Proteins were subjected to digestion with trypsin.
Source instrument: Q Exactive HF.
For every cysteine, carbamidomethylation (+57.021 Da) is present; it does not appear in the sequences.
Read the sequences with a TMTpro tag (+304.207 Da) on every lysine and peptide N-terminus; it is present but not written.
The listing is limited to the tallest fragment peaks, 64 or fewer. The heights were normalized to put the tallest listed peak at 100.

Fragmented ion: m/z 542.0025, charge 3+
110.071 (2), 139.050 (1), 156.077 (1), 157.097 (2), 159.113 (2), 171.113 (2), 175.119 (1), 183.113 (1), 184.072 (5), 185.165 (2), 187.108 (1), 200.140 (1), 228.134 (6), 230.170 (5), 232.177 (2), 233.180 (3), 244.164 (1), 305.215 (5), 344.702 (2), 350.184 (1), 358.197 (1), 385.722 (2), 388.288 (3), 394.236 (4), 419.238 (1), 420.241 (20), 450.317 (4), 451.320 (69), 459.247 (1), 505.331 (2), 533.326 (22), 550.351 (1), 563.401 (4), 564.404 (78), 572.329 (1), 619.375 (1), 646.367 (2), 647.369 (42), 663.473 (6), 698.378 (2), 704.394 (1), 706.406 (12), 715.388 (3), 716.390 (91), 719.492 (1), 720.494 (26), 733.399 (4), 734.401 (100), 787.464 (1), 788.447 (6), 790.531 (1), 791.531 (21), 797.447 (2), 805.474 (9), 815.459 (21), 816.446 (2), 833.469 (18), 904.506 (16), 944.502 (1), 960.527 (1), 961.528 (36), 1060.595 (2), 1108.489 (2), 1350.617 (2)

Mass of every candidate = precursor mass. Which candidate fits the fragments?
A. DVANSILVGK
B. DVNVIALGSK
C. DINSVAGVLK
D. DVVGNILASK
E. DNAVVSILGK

C = DINSVAGVLK. Per candidate, the matched b and y ions number 5 for A, 2 for B, 13 for C, 2 for D and 3 for E.

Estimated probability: 99%
Fragment annotation: [(157.10, "int GV"), (159.11, "int SV-CO"), (171.11, "int VA"), (187.11, "int SV"), (200.14, "int IN-CO"), (228.13, "int IN"), (305.22, "whole tag"), (420.24, "b1"), (451.32, "y1"), (505.33, "a2"), (533.33, "b2"), (564.40, "y2"), (619.38, "a3"), (647.37, "b3"), (663.47, "y3"), (706.41, "a4"), (716.39, "b4-H2O"), (720.49, "y4"), (734.40, "b4"), (791.53, "y5"), (805.47, "a5"), (815.46, "b5-H2O"), (816.45, "b5-NH3"), (833.47, "b5"), (904.51, "b6"), (944.50, "b7-NH3"), (961.53, "b7"), (1060.60, "b8")]